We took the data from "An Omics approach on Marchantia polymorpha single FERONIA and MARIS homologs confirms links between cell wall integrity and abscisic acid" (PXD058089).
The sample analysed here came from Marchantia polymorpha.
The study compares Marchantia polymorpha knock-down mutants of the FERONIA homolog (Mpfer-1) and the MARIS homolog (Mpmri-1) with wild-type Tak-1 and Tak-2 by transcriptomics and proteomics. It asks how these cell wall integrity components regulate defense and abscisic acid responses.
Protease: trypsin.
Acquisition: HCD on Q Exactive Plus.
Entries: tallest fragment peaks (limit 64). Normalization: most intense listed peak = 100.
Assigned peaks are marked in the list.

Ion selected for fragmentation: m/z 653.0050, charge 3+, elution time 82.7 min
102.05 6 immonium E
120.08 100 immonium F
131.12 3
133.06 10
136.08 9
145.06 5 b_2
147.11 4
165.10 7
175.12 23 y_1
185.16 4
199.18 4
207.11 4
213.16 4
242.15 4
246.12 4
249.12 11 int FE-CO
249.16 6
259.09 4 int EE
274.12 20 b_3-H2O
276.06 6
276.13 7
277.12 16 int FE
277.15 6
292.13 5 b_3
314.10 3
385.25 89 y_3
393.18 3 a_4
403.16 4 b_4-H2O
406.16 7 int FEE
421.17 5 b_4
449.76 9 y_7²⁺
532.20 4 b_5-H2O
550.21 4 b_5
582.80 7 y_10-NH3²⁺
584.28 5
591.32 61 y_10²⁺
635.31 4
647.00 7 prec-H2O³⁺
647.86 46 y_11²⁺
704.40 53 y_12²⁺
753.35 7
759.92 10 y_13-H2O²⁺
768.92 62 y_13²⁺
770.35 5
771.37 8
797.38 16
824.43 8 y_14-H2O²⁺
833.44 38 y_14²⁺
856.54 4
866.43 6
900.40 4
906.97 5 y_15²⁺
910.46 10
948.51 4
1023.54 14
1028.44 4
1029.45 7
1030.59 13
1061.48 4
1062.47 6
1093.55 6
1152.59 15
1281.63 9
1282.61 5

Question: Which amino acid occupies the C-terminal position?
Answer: Residue: arginine (R).

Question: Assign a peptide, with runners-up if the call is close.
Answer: GSFEEILPADREIDPLR (confidence 99%)